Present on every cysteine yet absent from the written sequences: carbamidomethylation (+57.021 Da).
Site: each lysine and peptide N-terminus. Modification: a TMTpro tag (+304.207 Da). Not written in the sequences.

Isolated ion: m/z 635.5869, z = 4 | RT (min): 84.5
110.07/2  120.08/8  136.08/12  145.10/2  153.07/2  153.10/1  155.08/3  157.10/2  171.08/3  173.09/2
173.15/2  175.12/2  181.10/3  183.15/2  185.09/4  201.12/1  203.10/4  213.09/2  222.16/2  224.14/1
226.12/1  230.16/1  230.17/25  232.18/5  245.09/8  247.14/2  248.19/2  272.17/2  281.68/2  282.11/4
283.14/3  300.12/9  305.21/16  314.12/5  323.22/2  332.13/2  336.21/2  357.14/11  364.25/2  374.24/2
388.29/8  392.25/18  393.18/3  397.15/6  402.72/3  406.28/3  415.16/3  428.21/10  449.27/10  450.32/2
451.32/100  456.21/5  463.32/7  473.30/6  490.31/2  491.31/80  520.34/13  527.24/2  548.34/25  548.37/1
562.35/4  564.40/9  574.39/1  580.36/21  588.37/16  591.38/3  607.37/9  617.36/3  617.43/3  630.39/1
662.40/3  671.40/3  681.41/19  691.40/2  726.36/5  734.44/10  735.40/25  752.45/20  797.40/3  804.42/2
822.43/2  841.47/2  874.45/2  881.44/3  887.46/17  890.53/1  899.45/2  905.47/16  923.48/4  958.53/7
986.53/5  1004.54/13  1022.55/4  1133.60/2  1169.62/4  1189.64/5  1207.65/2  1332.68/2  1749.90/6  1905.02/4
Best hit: SVPM[+15.9949]STVFYPSDGVATEK
Reliability: very high
Next best: none
Modified residues: oxidation on M4; Formula: C101[13C]14H181N21[15N]4O36S; Theoretical neutral mass: 2538.3173 Da; Mass error: +0.5 ppm; Bond coverage: 13 of 17; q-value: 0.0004; Species: Mus musculus; Order not fixed by the main ion series: P10-V14
Assigned peaks: 451.32 -> y1, 491.31 -> b2, 735.40 -> b4, 580.36 -> y2, 752.45 -> y4, 681.41 -> y3, 392.25 -> b1, 588.37 -> b3, 905.47 -> b6-H2O, 305.21 -> tag ion, 1004.54 -> b7-H2O, 136.08 -> Imm-Y, 357.14 -> int. PSDG, 734.44 -> y4-H2O, 300.12 -> int. PSD, 120.08 -> Imm-F, 245.09 -> int. PM[+15.9949], 463.32 -> a2, 473.30 -> b2-H2O, 456.21 -> int. PSDGV, 314.12 -> int. PM[+15.9949]S-H2O, 1189.64 -> y9-H2O, 562.35 -> y2-H2O, 282.11 -> int. PSD-H2O, 1169.62 -> b8, 1022.55 -> b7, 923.48 -> b6, 185.09 -> int. PS, 155.08 -> int. AT-H2O, 671.40 -> b4-CH4SO, 281.68 -> y2-H2O^2, 364.25 -> a1, 804.42 -> b5-H2O, 527.24 -> int. PSDGVA, 1332.68 -> b9, 157.10 -> int. GV, 822.43 -> b5, 145.10 -> int. AT-CO, 332.13 -> int. PM[+15.9949]S, 1207.65 -> y9, 247.14 -> int. VF, 173.09 -> int. AT, 201.12 -> int. TV, 890.53 -> y6-H2O

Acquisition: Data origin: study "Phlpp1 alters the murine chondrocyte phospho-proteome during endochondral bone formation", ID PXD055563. Sample source (organism): Mus musculus. Conditions of this sample: material: chondrocytes; extract: total protein (unenriched); fraction: 04. Digested with trypsin. Instrument for these spectra: Orbitrap Fusion Lumos.